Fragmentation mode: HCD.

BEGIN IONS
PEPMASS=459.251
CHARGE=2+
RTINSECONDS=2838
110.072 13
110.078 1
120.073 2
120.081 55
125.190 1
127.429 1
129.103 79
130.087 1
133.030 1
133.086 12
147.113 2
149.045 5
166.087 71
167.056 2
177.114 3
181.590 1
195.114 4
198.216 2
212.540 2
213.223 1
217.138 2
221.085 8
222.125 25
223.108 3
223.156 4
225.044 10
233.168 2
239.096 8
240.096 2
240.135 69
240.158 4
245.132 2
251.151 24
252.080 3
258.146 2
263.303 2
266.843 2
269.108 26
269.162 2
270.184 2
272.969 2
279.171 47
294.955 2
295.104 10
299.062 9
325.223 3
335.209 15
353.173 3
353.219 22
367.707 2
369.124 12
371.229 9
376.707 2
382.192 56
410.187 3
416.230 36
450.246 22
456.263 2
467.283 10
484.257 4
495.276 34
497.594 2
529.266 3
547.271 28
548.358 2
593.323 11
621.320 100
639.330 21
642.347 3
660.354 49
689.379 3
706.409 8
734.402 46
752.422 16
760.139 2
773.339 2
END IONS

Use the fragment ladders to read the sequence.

With m/z 459.251 and charge 2+, the precursor has a neutral mass of 916.487 Da.

y-ion ladder, read starting at the C-terminus, from H2O plus a proton (19.018):
y1 166.087: +147.069 = F
y2 279.171: +113.084 = L/I
y3 416.230: +137.059 = H
y4 547.271: +131.041 = M
y5 660.354: +113.083 = L/I
From the last y ion up to MH+: 257.14 = perhaps E + K, or R + T (order unknown)

b ladder as read from the N-terminus, with a proton (1.007) as the base:
b2 258.146: +257.139 = perhaps E + K, or R + T (order unknown)
b3 371.229: +113.083 = L/I
b5 639.330: +268.101 = perhaps H + M (order unknown)
b6 752.422: +113.092 = L/I
Taking water and the last b ion from MH+ leaves 147.06 = F

The steps fix (257.139 Da)LMHLF, where a mass stands for residues that they leave open. L = Leu or Ile.

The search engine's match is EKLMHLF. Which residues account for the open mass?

EK weighs 257.138, for the gap of 257.139.
Total: 916.484 Da calculated, 916.487 Da from the precursor.

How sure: near certain, 98%
Peak annotations: 166.087 = y1; 279.171 = y2; 416.230 = y3; 547.271 = y4; 660.354 = y5; 258.146 = b2; 371.229 = b3; 639.330 = b5; 752.422 = b6; 376.707 = b6++; 240.135 = b2-H2O; 353.219 = b3-H2O; 484.257 = b4-H2O; 621.320 = b5-H2O; 734.402 = b6-H2O; 367.707 = b6-H2O++; 450.246 = precursor-H2O++; 217.138 = LM-CO internal; 223.156 = HL-CO internal; 245.132 = LM internal; 251.151 = HL internal; 269.108 = MH internal; 382.192 = LMH internal; 495.276 = LMHL internal; 110.072 = imm. H; 120.081 = imm. F